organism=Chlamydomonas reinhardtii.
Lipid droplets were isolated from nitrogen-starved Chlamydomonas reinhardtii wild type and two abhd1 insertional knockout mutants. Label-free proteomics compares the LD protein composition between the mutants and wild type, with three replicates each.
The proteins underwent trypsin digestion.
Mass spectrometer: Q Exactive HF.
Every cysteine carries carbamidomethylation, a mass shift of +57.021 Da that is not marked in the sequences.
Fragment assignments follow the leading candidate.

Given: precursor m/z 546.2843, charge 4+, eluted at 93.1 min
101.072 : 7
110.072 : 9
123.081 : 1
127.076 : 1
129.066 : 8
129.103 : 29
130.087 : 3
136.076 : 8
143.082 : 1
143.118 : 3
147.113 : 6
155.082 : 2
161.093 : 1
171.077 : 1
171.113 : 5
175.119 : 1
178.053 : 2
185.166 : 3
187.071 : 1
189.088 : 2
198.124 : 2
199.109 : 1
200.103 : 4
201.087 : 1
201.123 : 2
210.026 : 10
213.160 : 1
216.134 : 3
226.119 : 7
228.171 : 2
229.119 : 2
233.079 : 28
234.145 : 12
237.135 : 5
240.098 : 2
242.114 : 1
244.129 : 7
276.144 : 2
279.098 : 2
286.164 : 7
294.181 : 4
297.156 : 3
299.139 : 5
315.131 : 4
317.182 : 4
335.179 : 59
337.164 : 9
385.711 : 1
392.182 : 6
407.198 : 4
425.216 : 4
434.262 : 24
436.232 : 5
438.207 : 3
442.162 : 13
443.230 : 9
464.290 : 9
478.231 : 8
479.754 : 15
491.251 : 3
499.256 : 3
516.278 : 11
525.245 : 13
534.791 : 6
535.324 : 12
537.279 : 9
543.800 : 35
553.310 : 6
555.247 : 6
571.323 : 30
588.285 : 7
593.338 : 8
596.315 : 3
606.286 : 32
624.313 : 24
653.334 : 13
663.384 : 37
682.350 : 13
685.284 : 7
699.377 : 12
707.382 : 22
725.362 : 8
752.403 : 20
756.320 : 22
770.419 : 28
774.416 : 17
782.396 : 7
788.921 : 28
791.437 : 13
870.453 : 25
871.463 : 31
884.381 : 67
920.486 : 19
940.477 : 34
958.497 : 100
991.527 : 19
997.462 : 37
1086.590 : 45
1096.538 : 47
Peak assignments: y9 958.50, b8 884.38, b10 1096.54, y10 1086.59, b9 997.46, y10²⁺ 543.80, y9-H2O 940.48, b6 606.29, y8 871.46, y5 571.32, y1-H2O 129.10, y14²⁺ 788.92, y7 770.42, y15²⁺ 870.45, y4 434.26, y13²⁺ 707.38, y7-H2O 752.40, y9²⁺ 479.75, y6-NH3 682.35, internal YYD 442.16, y6 699.38, y2 234.15, internal AQH 337.16, imm H 110.07, b5 443.23, b2 129.07, imm Y 136.08, internal ADKY 478.23, y11²⁺ 593.34, b6-H2O 588.29, y5²⁺ 286.16, a2 101.07, internal DK 244.13, internal YYDL 555.25, y1 147.11, y5-H2O 553.31, internal YDL 392.18, y10-H2O²⁺ 534.79, y8²⁺ 436.23, internal HV 237.14, b3 200.10, b5-H2O 425.22, b4 315.13, y3-H2O 317.18, internal TAQH 438.21, y1-NH3 130.09, internal LV-CO 185.17, y2-H2O 216.13, internal YDLV 491.25, internal YD 279.10, internal DL 229.12, internal VK 228.17, internal ST 189.09, internal VT 201.12, y7²⁺ 385.71, internal ST-CO 161.09, internal LV 213.16, internal AA 143.08, internal AD 187.07, internal ST-H2O 171.08
Interpretation: GAADKYYDLVKSTAQHVTSK
Estimated probability: 99%
Not ruled out: none close
Modified residues: none
Formula: C96H152N26O32
Mass error: +0.7 ppm
Backbone bonds with an ion: 17 of 19
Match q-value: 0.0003
Organism: Chlamydomonas reinhardtii
Order not fixed by the main ion series: G1-A2, V17-T18